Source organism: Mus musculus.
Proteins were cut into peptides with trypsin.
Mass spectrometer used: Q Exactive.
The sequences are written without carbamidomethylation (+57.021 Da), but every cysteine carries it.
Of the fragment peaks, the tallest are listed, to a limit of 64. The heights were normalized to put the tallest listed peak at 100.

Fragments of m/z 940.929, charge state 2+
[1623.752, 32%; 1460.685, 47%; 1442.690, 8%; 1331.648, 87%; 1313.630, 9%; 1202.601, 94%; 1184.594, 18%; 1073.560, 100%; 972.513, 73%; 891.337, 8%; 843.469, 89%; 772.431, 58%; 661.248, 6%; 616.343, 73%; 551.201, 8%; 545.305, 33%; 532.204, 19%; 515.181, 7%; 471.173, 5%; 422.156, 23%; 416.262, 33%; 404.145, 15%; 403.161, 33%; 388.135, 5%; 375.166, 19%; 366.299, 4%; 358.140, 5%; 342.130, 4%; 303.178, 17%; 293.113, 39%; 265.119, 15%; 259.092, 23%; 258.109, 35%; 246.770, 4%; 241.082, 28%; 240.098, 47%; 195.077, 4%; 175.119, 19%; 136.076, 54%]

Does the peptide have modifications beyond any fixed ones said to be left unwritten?
Yes. Modification list: formylation on K10.

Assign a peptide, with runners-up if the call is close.
EQYEEETEAK(+27.99)AELQR [90%]

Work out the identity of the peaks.
y1 175.119, y2 303.178, y3 416.262, y4 545.305, y5 616.343, y6 772.431, y7 843.469, y8 972.513, y9 1073.560, y10 1202.601, y11 1331.648, y12 1460.685, y13 1623.752, b2 258.109, y10-H2O 1184.594, y11-H2O 1313.630, y12-H2O 1442.690, b2-H2O 240.098, b2-NH3 241.082, b3-H2O 403.161, b3-NH3 404.145, b4-H2O 532.204, b5-H2O 661.248, b7-H2O 891.337, EE internal 259.092, YE-CO internal 265.119, YE internal 293.113, EEE internal 388.135, YEE internal 422.156, YEEE internal 551.201, immonium Y 136.076

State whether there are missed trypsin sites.
No missed cleavages.